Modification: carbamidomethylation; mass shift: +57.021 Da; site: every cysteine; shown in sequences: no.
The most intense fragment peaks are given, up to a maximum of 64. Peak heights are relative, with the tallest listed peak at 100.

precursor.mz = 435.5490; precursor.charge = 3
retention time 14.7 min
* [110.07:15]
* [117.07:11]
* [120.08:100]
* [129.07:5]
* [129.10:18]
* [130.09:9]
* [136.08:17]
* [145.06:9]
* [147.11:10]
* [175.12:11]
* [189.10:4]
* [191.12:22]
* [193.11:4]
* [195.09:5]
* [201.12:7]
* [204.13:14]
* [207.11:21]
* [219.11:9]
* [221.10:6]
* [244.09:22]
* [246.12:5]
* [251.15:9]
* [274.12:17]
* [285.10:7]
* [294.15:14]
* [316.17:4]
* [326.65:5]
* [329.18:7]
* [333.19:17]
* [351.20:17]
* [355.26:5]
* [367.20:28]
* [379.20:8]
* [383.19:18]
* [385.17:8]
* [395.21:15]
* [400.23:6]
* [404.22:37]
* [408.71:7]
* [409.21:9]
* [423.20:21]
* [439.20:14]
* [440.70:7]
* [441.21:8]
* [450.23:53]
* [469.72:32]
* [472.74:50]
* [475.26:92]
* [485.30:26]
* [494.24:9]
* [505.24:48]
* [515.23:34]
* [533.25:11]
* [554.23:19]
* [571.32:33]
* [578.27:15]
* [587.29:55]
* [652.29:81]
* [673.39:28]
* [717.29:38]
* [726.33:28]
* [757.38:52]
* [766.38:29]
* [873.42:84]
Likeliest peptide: KM(ox)YDYLAATGR (prob. 99%)
PTMs: oxidation on M2 | Precursor mass error: +1.6 ppm | Intensity explained: 24% | Cleavages seen: 7 of 10 | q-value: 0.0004
Fragment assignments: y1 = 175.12, y3 = 333.19, y4 = 404.22, y5 = 475.26, b3 = 439.20, b4 = 554.23, b5 = 717.29, y3-NH3 = 316.17, y6-NH3 = 571.32, y7-H2O(2+) = 367.20, b6-CH4SO = 766.38, imm. Y = 136.08

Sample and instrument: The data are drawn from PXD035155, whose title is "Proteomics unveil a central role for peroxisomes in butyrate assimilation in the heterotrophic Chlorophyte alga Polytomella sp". Organism(s): Polytomella sp. SAG 198.80. Sample details: strain: SAG 198.80; material: cells; medium: HBP medium with butyrate (1 gC/L); time: exponential growth phase. The proteins had been digested by trypsin. Data acquired on Q Exactive HF.